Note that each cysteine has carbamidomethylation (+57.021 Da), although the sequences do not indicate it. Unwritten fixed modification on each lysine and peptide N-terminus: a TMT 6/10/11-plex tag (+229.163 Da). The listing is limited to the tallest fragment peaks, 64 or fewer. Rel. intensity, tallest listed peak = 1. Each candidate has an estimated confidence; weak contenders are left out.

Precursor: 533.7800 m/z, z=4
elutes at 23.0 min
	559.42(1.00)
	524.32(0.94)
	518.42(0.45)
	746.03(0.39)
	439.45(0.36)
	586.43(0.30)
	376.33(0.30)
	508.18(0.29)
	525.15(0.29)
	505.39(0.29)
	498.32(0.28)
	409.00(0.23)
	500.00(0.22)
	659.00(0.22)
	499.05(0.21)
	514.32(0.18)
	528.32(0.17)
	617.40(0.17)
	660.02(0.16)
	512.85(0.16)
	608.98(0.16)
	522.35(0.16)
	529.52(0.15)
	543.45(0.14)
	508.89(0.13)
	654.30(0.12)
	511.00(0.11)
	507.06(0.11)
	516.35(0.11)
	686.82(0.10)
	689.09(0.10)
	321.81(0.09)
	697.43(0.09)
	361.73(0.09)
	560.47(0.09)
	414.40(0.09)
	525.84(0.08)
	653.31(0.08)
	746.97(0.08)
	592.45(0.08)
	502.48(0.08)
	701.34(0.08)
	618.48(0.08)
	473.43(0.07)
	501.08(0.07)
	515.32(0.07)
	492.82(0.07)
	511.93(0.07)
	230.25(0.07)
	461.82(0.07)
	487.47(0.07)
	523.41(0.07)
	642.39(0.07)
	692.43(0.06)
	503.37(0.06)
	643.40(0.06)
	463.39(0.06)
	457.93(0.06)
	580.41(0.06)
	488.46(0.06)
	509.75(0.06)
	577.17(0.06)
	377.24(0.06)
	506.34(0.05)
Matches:
1) NKDEGDVCNHEK (very high, 99%)
Modifications: only the fixed ones
Calculated mass: 2131.0937 Da
Backbone bonds with an ion: 8 of 11
Species: Homo sapiens
Order not shown by the fragments: N1-K2, E4-D6
Annotated peaks: b6++ (559.42); b9++ (746.03); b11+++ (586.43); y1 (376.33); y6++ (508.18); y2 (505.39); b3++ (409.00); y9++ (659.00); b7++ (608.98); b8++ (689.09); y3++ (321.81); b2 (701.34); y3 (642.39); y1 isotope (377.24); y2 isotope (506.34)

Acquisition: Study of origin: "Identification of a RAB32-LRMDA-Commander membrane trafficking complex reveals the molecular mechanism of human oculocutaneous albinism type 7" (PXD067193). Sample: Homo sapiens. Sample conditions: material: GFP-trap pulldown from cultured cells; treatment: GFP-trap pull-down; method: TMT 10plex, high-pH fractionated, SPS-MS3, Proteome Discoverer result file. Digested with trypsin. The data were collected using CID fragmentation. Fragment tolerance: 0.5 m/z.